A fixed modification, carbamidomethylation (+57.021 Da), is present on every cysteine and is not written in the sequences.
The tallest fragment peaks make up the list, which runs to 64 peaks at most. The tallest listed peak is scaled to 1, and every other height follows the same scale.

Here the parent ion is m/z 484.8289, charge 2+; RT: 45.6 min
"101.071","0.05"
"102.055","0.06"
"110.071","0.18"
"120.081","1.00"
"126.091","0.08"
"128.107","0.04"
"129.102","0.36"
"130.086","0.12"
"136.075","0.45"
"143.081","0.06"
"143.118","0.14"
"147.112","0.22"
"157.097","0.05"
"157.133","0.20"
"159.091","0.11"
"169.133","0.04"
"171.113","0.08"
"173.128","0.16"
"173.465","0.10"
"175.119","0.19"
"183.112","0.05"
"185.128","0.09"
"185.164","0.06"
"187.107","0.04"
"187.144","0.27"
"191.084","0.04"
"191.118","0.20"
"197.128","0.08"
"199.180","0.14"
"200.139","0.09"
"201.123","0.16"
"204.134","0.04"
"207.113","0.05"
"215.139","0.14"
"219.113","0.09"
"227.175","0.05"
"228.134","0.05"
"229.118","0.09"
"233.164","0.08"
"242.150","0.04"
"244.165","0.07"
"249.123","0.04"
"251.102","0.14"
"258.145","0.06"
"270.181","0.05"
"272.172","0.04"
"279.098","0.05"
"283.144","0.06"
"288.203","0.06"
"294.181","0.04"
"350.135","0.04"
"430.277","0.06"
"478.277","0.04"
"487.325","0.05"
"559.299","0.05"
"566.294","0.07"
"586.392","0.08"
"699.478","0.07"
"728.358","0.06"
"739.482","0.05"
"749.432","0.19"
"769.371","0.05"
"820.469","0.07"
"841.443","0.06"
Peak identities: 147.112 y1 +K, 487.325 y4 +VIQ, 244.165 y4^2+, 586.392 y5 +V, 699.478 y6 +L, 157.097 b2 +GV, 270.181 b3 +L, 130.086 y1-NH3, 258.145 y2-NH3, 129.102 a2, 101.071 imm(Q)
Candidates, best first: {"GVLLVVIQK": 0.99}
Modifications: none | Elemental formula: C46H85N11O11 | Calculated monoisotopic mass: 967.6430 Da | Precursor error: +0.3 ppm | Backbone bonds with an ion: 5 of 8 | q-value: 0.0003 | Measured neutral mass: 967.643 Da

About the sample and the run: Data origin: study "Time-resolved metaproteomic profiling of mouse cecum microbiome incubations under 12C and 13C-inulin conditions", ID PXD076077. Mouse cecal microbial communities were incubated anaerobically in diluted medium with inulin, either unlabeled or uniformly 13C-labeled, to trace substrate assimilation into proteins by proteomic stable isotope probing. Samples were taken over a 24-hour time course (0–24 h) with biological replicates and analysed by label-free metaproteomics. The proteins were cleaved with trypsin. The spectra come from Orbitrap Fusion, and fragmentation was by HCD.